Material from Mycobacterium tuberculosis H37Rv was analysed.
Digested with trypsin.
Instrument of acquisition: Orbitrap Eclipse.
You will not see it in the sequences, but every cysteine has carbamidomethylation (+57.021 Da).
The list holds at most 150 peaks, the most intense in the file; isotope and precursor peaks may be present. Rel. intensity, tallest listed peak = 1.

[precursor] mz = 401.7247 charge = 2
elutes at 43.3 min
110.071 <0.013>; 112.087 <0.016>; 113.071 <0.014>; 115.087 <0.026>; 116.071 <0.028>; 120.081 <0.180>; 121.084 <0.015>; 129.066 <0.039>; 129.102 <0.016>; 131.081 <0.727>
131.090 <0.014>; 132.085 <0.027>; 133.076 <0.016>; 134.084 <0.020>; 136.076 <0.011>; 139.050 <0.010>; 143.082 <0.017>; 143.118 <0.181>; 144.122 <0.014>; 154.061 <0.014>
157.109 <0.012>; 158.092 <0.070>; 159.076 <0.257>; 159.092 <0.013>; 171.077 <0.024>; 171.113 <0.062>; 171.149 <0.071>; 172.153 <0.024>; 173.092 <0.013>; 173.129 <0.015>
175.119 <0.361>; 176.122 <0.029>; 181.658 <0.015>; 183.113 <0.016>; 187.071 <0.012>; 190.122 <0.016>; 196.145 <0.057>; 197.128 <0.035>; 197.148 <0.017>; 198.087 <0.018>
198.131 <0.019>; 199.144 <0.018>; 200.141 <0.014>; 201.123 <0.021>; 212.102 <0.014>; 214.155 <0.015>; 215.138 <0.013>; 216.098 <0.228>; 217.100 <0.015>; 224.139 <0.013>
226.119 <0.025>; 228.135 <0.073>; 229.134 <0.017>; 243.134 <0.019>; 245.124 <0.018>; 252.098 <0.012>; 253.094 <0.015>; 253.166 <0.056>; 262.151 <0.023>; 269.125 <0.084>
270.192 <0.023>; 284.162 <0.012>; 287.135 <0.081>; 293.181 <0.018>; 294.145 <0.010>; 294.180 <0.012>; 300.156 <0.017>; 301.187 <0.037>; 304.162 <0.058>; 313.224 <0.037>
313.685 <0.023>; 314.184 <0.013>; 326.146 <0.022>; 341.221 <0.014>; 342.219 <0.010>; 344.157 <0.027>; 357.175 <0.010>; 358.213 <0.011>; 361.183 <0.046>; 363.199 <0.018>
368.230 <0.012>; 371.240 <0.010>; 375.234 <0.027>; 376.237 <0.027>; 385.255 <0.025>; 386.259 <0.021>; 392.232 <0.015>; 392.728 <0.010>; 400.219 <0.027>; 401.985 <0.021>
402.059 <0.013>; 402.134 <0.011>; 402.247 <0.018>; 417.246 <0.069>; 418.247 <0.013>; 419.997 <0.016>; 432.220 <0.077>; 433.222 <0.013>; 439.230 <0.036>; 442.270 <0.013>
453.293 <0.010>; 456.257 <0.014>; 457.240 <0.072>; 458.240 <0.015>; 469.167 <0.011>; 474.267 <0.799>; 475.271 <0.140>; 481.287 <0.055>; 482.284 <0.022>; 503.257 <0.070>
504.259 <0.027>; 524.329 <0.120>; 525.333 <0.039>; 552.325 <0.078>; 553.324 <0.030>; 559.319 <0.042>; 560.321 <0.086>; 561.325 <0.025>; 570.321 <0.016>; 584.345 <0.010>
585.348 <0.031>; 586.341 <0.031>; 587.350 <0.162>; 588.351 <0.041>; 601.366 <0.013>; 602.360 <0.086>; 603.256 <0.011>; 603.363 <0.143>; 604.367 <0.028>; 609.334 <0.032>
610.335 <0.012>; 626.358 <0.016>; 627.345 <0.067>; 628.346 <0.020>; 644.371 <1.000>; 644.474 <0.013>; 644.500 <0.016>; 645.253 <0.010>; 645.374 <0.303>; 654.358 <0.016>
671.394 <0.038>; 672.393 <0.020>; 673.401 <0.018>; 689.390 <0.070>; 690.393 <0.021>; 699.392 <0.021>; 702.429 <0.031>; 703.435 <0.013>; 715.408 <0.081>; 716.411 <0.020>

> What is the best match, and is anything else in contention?
SAGLGLER (99%)

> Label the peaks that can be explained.
y1 175.119, y2 304.162, y3 417.246, y4 474.267, y5 587.350, y5++ 294.180, y6 644.371, y7 715.408, b2 159.076, b3 216.098, y1-H2O 157.109, y1-NH3 158.092, y2-NH3 287.135, y4-H2O 456.257, y4-NH3 457.240, y5-NH3 570.321, y6-H2O 626.358, y6-NH3 627.345, y6-H2O++ 313.685, b3-H2O 198.087, a2 131.081, AG internal 129.066, GL-CO internal 143.118, GL internal 171.113, LE-CO internal 215.138, GLG internal 228.135, LE internal 243.134, GLE internal 300.156, GLGL internal 341.221, R-NH3 immonium 112.087, a2 isotope 132.085, GL-CO internal isotope 144.122, y1 isotope 176.122, b3 isotope 217.100, y6-H2O++ isotope 314.184, y3 isotope 418.247, y4-NH3 isotope 458.240, y4 isotope 475.271, y5 isotope 588.351, y6-NH3 isotope 628.346, y7 isotope 716.411
Probable co-eluting peptide: LRPNAFAAGER (3+, m/z 401.22): b2 270.192, y3 361.183, y4 432.220, b4 481.287, y5 503.257, b5 552.325, b6 699.392